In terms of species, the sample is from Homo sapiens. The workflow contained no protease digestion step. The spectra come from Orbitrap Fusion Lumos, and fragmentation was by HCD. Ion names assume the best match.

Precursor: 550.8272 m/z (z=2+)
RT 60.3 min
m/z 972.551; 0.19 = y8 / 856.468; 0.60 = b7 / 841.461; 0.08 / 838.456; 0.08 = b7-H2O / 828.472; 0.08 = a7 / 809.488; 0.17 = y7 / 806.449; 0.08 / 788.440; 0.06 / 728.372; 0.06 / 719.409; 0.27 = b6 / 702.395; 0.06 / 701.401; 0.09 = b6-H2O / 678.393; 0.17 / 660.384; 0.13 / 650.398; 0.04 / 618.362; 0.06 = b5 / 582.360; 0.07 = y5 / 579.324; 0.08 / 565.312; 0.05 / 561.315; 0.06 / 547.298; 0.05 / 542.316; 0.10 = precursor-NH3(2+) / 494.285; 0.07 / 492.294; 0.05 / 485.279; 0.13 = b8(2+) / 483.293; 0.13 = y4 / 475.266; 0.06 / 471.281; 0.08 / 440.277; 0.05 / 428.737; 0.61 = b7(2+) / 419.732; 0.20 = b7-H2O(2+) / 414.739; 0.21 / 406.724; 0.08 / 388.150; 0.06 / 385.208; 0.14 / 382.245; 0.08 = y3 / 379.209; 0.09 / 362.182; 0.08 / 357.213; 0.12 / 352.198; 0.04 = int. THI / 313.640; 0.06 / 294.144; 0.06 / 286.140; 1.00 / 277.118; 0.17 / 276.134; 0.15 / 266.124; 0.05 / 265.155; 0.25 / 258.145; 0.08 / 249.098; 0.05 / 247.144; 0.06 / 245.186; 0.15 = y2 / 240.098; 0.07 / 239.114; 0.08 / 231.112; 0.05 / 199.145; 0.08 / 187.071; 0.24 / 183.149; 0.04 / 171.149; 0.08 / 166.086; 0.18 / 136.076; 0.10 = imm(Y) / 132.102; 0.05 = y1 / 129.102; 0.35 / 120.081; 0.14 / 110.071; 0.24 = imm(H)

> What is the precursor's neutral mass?
In daltons, 1099.640, from (m/z − 1.00728) × 2.

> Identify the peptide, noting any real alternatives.
1) KYNLVTHIL - 0.99
Looks chimeric with: QHILSVQQF [z=2] - y1 166.086, b2 266.124, y2 294.144, b3 379.209, b4 492.294, b5 579.324, b6 678.393, b7 806.449